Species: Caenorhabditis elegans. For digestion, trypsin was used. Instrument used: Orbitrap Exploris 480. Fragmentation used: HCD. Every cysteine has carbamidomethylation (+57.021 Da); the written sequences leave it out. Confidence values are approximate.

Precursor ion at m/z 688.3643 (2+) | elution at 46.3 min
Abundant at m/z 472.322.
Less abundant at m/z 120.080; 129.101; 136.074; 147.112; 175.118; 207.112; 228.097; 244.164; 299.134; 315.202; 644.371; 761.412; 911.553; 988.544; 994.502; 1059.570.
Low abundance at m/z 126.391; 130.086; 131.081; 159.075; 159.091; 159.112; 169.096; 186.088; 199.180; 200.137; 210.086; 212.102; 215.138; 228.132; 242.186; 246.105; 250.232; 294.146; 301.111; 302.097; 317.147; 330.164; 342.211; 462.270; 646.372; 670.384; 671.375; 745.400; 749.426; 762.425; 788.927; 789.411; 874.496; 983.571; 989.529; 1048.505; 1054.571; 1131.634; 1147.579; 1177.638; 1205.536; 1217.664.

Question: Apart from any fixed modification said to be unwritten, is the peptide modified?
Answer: Modifications to report: none.

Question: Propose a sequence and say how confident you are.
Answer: ASSAANIDALFAPK (0.99)

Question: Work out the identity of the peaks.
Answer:
- 120.080: immonium F
- 129.101: y1-H2O
- 130.086: y1-NH3
- 131.081: a2
- 147.112: y1
- 159.075: b2
- 228.097: b3-H2O
- 244.164: y2
- 246.105: b3
- 299.134: b4-H2O
- 315.202: y3
- 317.147: b4
- 462.270: y4
- 761.412: y7
- 874.496: y8
- 988.544: y9
- 1059.570: y10
- 1217.664: y12

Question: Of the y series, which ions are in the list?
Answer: y1, y2, y3, y4, y7, y8, y9, y10 and y12.

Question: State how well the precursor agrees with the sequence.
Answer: The m/z calculates to 688.3644, so the error is -0.2 ppm.